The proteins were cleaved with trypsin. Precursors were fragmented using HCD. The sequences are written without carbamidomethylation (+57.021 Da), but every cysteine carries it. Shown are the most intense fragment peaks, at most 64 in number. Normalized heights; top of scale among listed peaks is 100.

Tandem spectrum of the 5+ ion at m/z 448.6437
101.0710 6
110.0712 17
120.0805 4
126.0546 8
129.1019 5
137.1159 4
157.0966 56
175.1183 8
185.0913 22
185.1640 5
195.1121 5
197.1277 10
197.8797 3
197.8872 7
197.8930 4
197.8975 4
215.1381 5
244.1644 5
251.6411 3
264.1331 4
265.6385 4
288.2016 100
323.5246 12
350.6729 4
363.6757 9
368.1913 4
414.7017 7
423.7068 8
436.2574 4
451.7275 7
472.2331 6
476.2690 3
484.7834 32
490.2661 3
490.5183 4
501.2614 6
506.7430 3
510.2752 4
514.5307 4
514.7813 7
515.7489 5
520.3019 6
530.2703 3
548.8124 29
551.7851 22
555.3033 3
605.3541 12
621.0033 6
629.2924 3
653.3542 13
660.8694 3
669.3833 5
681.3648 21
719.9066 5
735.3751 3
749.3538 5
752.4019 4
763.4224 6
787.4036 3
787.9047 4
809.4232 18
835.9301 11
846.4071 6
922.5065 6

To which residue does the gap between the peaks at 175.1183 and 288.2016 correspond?
The difference is 113.0833, which corresponds to leucine or isoleucine (L/I), residue mass 113.0841.

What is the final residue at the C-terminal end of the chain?
Arginine, i.e. R.

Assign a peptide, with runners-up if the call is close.
SPPPPTHSTQLGAPSRKPDLR
Probability: 0.99

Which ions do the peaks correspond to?
101.0710	imm(Q)
110.0712	imm(H)
157.0966	a(2)
175.1183	y(1)
185.0913	b(2)
195.1121	int PP
264.1331	b(3)-H2O
288.2016	y(2)
323.5246	y(8)^3+
436.2574	y(7)^2+
476.2690	y(8)-NH3^2+
484.7834	y(8)^2+
490.2661	int PPPPT
506.7430	b(10)-H2O^2+
515.7489	b(10)^2+
520.3019	y(9)^2+
530.2703	int PPPTH
548.8124	y(10)^2+
605.3541	y(11)^2+
621.0033	y(17)^3+
653.3542	y(18)^3+
660.8694	y(12)-NH3^2+
669.3833	y(12)^2+
681.3648	int PSRKPD
719.9066	y(13)^2+
763.4224	y(14)^2+